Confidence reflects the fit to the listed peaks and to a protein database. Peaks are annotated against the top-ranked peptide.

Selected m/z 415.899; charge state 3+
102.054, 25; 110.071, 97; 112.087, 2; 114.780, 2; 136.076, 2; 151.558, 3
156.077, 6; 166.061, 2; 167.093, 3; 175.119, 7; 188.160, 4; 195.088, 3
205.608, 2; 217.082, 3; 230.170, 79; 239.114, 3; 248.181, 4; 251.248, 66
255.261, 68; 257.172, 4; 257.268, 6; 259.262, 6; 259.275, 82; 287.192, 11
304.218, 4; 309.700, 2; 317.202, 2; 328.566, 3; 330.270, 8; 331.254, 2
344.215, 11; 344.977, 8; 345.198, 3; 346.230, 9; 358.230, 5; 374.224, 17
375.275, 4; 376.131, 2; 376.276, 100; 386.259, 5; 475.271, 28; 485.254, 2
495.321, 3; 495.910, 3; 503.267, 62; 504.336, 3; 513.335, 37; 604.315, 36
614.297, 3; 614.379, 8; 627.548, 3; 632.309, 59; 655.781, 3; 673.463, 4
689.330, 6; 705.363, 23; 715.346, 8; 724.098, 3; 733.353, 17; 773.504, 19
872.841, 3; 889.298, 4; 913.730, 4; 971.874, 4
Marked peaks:
y1+: 376.276
y2+: 513.335
y2++: 257.172
y3+: 614.379
b1+: 287.192
b2+: 374.224
b3+: 503.267
b4+: 632.309
b5+: 733.353
y2-H2O+: 495.321
b3-H2O+: 485.254
b4-H2O+: 614.297
b5-H2O+: 715.346
a2+: 346.230
a3+: 475.271
a4+: 604.315
a5+: 705.363
internal SE: 217.082
internal TH: 239.114
Imm-E: 102.054
Imm-H: 110.071
cleaved tag: 230.170
Sequence: [+229.1629]-GSEETHK[+229.1629], 99%
PTMs: a TMT 6/10/11-plex tag on the N-terminus and a TMT 6/10/11-plex tag on K7 | Chemical formula: C47[13C]8H90N12[15N]2O18 | Bonds covered: 6 of 6 | Taxon: Mytilus galloprovincialis | Observed mass: 1244.675 Da | Order taken from the database: none

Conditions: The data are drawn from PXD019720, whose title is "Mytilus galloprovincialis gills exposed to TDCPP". organism=Mytilus galloprovincialis. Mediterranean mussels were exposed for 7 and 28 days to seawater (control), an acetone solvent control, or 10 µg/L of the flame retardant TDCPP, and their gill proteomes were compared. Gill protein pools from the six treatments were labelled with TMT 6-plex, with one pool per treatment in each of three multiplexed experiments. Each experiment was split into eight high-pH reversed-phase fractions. Conditions of this sample: run type: fraction series; material: gills; mixed conditions: control, solvent control (acetone) and TDCPP 10 µg/L at 7 and 28 days; extract: high pH reversed-phase peptide fraction; fraction: fraction 4. Peptides were generated by digestion with trypsin. For these measurements the instrument was LTQ Orbitrap Elite.